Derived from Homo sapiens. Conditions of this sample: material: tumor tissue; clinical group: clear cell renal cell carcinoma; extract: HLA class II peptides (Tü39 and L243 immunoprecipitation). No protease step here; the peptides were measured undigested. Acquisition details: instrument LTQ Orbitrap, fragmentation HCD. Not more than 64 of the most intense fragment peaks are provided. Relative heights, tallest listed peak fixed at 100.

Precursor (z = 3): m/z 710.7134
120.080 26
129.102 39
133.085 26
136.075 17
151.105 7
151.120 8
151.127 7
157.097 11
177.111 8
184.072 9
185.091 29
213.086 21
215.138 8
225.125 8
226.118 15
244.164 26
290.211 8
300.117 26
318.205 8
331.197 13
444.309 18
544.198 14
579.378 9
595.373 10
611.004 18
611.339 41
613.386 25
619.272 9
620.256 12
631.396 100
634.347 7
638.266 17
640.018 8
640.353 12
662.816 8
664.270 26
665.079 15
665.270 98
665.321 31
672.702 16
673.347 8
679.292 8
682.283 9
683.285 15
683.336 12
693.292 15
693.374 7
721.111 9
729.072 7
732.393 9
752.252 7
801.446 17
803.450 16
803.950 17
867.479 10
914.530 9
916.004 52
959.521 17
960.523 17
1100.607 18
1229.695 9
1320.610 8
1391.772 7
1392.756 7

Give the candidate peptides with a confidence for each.
- DPSPQTIYKWIKDNISPK, 99%

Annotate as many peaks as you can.
916.004: y15²⁺
129.102: y1-H2O
185.091: a2
300.117: b3
244.164: y2
213.086: b2
611.004: y15³⁺
1100.607: y9
803.950: y13²⁺ isotope
801.446: y7
136.075: immonium Y
959.521: y16²⁺
803.450: y13²⁺
331.197: y3
640.353: y16³⁺ isotope
157.097: y3-H2O²⁺
867.479: y14²⁺
914.530: y8
640.018: y16³⁺
673.347: y6
1391.772: y11